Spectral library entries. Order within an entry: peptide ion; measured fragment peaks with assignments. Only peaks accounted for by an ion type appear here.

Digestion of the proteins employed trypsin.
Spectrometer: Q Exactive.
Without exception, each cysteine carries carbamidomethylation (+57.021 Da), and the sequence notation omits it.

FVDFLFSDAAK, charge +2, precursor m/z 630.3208
120.081 : 100 [immonium F]
129.103 : 7 [y1-18]
130.086 : 4 [y1-17]
147.113 : 7 [y1]
187.072 : 1 [DA internal]
200.140 : 1 [y2-18]
218.150 : 4 [y2]
219.150 : 36 [a2]
233.165 : 4 [FL-28 internal]
235.108 : 9 [FS internal]
247.145 : 7 [b2]
261.159 : 3 [FL internal]
263.103 : 10 [DF internal]
274.103 : 5 [SDA internal]
289.188 : 6 [y3]
332.125 : 2 [FSD-18 internal]
345.139 : 2 [SDAA internal]
350.135 : 4 [FSD internal]
362.172 : 7 [b3]
376.188 : 8 [DFL internal]
404.214 : 3 [y4]
421.175 : 1 [FSDA internal]
491.248 : 6 [y5]
638.318 : 10 [y6]
751.396 : 3 [y7]
898.475 : 2 [y8]
1013.487 : 10 [y9]
Confidence in the match: very strong, 99%

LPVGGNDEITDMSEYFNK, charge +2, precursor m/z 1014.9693
104.054 : 13 [immonium M]
120.081 : 82 [immonium F]
129.103 : 84 [y1-18]
130.086 : 14 [y1-17]
136.076 : 83 [immonium Y]
147.113 : 35 [y1]
169.134 : 85 [PV-28 internal]
183.149 : 54 [a2]
197.129 : 24 [PV internal]
211.145 : 100 [b2]
244.129 : 17 [y2-17]
254.151 : 13 [PVG internal]
261.156 : 61 [y2]
310.213 : 10 [b3]
348.120 : 11 [TDM internal]
408.228 : 11 [y3]
540.241 : 22 [PVGGND internal]
571.282 : 14 [y4]
653.316 : 14 [b7]
782.367 : 11 [b8]
787.375 : 11 [y6]
1033.427 : 15 [y8]
1134.491 : 15 [y9]
Confidence in the match: very strong, 99%

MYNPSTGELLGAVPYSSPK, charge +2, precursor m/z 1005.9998
104.052 : 10 [immonium M]
129.103 : 5 [y1-18]
136.076 : 9 [immonium Y]
147.113 : 6 [y1]
157.098 : 4 [PS-28 internal]
167.082 : 5 [PS-18 internal]
185.093 : 5 [PS internal]
212.103 : 6 [NP internal]
226.156 : 4 [y2-18]
233.129 : 6 [PY-28 internal]
244.166 : 25 [y2]
261.124 : 5 [PY internal]
267.117 : 33 [a2]
278.114 : 9 [YN internal]
288.121 : 4 [TGE internal]
295.112 : 17 [b2]
331.198 : 11 [y3]
348.156 : 5 [PYS internal]
409.155 : 10 [b3]
418.230 : 12 [y4]
435.188 : 9 [PYSS internal]
472.205 : 12 [PSTGE internal]
585.291 : 7 [PSTGEL internal]
660.340 : 5 [y6-18]
678.347 : 100 [y6]
777.418 : 9 [y7]
848.449 : 6 [y8]
905.477 : 36 [y9]
1018.558 : 17 [y10]
1131.649 : 6 [y11]
1317.705 : 6 [y13]
Confidence in the match: very strong, 99%

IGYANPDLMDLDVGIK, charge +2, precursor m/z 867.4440
129.103 : 5 [y1-18]
130.086 : 5 [y1-17]
136.076 : 100 [immonium Y]
147.113 : 11 [y1]
171.113 : 5 [b2]
185.092 : 4 [PD-28 internal]
193.097 : 12 [GY-28 internal]
207.114 : 6 [YA-28 internal]
213.087 : 15 [PD internal]
221.092 : 15 [GY internal]
235.107 : 5 [YA internal]
292.129 : 9 [GYA internal]
317.219 : 15 [y3]
326.172 : 11 [PDL internal]
334.176 : 14 [b3]
406.172 : 4 [GYAN internal]
416.286 : 25 [y4]
457.212 : 4 [PDLM internal]
502.227 : 4 [b5-17]
531.313 : 12 [y5]
572.240 : 16 [PDLMD internal]
644.397 : 14 [y6]
759.426 : 13 [y7]
890.465 : 15 [y8]
1003.549 : 15 [y9]
1215.629 : 52 [y11]
Confidence in the match: very strong, 99%

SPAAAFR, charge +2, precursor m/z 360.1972
112.087 : 3 [immonium R-17]
115.087 : 7 [AA-28 internal]
120.081 : 17 [immonium F]
141.103 : 18 [PA-28 internal]
143.082 : 6 [AA internal]
157.098 : 36 [a2]
158.092 : 6 [y1-17]
169.097 : 11 [PA internal]
175.119 : 26 [y1]
185.092 : 18 [b2]
191.118 : 4 [AF-28 internal]
214.119 : 7 [AAA internal]
219.113 : 3 [AF internal]
238.119 : 4 [b3-18]
240.135 : 4 [PAA internal]
256.129 : 3 [b3]
305.161 : 17 [y2-17]
311.170 : 1 [PAAA internal]
322.188 : 4 [y2]
376.198 : 7 [y3-17]
393.226 : 14 [y3]
447.234 : 2 [y4-17]
464.263 : 45 [y4]
535.300 : 100 [y5]
632.352 : 18 [y6]
Confidence in the match: very strong, 99%

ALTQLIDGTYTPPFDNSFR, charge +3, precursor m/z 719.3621
101.070 : 8 [immonium Q]
120.081 : 26 [immonium F]
136.076 : 66 [immonium Y]
157.134 : 16 [a2]
158.092 : 3 [y1-17]
175.120 : 11 [y1]
185.129 : 9 [b2]
199.180 : 6 [LI-28 internal]
217.134 : 6 [PF-28 internal]
227.176 : 8 [LI internal]
230.114 : 15 [TQ internal]
245.129 : 3 [PF internal]
343.197 : 11 [LTQ internal]
396.225 : 5 [b4-18]
414.233 : 6 [b4]
499.321 : 3 [a5]
523.263 : 28 [y4]
527.317 : 6 [b5]
638.286 : 11 [y5]
785.353 : 17 [y6]
865.385 : 3 [y7-17]
882.408 : 86 [y7]
979.467 : 100 [y8]
1080.501 : 3 [y9]
Confidence in the match: very strong, 99%